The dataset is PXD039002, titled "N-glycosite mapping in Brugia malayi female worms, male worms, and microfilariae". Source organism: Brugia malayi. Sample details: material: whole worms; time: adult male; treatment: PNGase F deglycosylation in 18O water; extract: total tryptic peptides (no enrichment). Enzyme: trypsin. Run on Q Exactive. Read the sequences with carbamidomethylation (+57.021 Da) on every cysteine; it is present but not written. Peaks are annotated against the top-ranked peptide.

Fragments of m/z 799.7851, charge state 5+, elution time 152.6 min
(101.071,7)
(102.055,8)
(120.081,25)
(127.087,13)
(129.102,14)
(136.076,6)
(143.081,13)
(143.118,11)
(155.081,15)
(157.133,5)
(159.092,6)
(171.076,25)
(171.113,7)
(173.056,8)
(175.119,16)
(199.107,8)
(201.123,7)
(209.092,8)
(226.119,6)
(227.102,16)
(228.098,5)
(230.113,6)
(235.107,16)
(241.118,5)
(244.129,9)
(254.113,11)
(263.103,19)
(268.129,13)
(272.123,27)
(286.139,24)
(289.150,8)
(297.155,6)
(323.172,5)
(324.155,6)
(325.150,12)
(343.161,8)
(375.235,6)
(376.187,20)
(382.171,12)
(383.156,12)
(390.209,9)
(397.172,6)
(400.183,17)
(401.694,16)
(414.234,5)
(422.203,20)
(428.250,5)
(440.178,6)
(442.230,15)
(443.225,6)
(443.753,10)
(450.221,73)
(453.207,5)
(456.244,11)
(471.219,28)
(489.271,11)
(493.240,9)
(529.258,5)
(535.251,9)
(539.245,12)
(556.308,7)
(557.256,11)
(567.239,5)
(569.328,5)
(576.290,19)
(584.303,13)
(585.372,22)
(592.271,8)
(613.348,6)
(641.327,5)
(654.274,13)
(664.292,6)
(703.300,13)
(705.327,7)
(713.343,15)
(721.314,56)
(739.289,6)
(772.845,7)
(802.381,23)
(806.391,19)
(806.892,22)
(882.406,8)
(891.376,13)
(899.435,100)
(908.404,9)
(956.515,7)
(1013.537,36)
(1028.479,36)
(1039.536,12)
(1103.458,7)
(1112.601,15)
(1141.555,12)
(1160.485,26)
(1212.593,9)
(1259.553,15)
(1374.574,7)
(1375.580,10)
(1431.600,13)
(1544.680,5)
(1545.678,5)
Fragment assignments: 175.119 y1 +R | 390.209 y3 +SQ | 576.290 y4 +W | 705.327 y5 +E | 802.381 y6 +P | 401.694 y6^2 | 899.435 y7 +P | 450.221 y7^2 | 1028.479 y8 +E | 1141.555 y9 +I | 1212.593 y10 +A | 806.391 y14^2 | 155.081 b2 +GP | 268.129 b3 +P(+15.99) | 325.150 b4 +G | 422.203 b5 +P | 535.251 b6 +P(+15.99) | 592.271 b7 +G | 721.314 b8 +E | 891.376 b10 +P(+15.99)G | 1103.458 b12 +PD | 1160.485 b13 +G | 1259.553 b14 +V | 1374.574 b15 +D | 1431.600 b16 +G | 1544.680 b17 +I | 882.406 y7-NH3 | 703.300 b8-H2O | 127.087 a2 | 297.155 a4 | 143.081 int(P(+15.99)G-CO) | 143.118 int(GI-CO) | 171.076 int(P(+15.99)G) | 171.113 int(GI) | 173.056 int(DG) | 199.107 int(EP-CO) | 209.092 int(EP-H2O) | 227.102 int(EP) | 230.113 int(TQ) | 272.123 int(DGV) | 286.139 int(DGI) | 324.155 int(EPP) | 343.161 int(GIDG) | 383.156 int(P(+15.99)GPD) | 397.172 int(PP(+15.99)GE) | 400.183 int(P(+15.99)GTQ) | 414.234 int(TQAI) | 440.178 int(P(+15.99)GPDG) | 442.230 int(QAIE) | 471.219 int(P(+15.99)GTQA) | 539.245 int(P(+15.99)GPDGV) | 567.239 int(P(+15.99)GPP(+15.99)GE) | 584.303 int(P(+15.99)GTQAI) | 101.071 Q immonium | 102.055 E immonium | 159.092 W immonium | 806.892 y14^2+i | 1375.580 b15+i | 1545.678 b17+i
Peptide call: GPP(+15.99)GPP(+15.99)GEP(+15.99)GPDGVDGIDGVIGDIGLP(+15.99)GTQAIEPPEWSQR (confidence 0.70)
Measured neutral mass: 3993.889 Da